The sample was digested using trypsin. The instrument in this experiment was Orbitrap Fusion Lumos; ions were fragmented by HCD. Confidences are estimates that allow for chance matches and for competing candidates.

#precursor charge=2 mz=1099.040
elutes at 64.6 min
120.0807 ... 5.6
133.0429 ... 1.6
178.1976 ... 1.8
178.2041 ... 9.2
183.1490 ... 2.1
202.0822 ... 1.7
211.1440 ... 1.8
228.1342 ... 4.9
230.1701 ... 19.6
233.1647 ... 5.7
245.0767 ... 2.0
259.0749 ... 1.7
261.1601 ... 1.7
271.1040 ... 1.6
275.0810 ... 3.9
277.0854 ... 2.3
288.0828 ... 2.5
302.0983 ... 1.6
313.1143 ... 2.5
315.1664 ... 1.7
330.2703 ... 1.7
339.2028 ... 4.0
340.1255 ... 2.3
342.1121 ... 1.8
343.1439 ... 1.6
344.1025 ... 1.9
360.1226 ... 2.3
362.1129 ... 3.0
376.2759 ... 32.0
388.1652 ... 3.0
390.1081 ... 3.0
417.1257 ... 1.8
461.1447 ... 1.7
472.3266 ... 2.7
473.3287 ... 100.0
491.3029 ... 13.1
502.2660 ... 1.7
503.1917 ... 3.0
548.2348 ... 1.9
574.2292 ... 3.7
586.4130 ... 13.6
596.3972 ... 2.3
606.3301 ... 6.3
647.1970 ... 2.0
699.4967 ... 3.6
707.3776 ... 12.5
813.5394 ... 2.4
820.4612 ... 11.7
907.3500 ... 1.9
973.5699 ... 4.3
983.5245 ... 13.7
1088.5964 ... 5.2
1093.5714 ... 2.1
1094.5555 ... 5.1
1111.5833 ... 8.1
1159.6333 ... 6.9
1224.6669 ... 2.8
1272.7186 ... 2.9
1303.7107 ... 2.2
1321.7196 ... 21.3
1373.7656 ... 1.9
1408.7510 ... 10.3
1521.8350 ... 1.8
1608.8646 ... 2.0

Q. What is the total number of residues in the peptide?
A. It has 17 residues.

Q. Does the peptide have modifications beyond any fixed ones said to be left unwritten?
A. Yes, the peptide carries oxidation on M7, carbamidomethylation on C12 and a TMT 6/10/11-plex tag on K17.

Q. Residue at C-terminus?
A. K, that is, lysine.

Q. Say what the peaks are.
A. y1 (376.2759); y2 (473.3287); y3 (586.4130); y4 (699.4967); y5 (813.5394); y6 (973.5699); y7 (1088.5964); y8 (1159.6333); y9 (1272.7186); y10 (1373.7656); b2 (261.1601); b5 (548.2348); b8-H2O (907.3500); a2 (233.1647); LP-CO internal (183.1490); LP internal (211.1440); NL internal (228.1342); DE internal (245.0767); EM[Oxidation]-H2O internal (259.0749); C[Carbamidomethyl]N internal (275.0810); EM[Oxidation] internal (277.0854); DGD internal (288.0828); GDE internal (302.0983); C[Carbamidomethyl]NL internal (388.1652); DC[Carbamidomethyl]N internal (390.1081); DGDE internal (417.1257); ADC[Carbamidomethyl]N internal (461.1447); DC[Carbamidomethyl]NL internal (503.1917); F immonium (120.0807); C(cam) immonium (133.0429); cleaved tag (230.1701)

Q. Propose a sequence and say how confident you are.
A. {"FLDGDEM[Oxidation]TLADC[Carbamidomethyl]NLLPK[TMT6plex]": "very strong, 99%"}

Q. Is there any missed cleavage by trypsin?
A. None were missed.

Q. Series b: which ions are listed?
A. b2 and b5.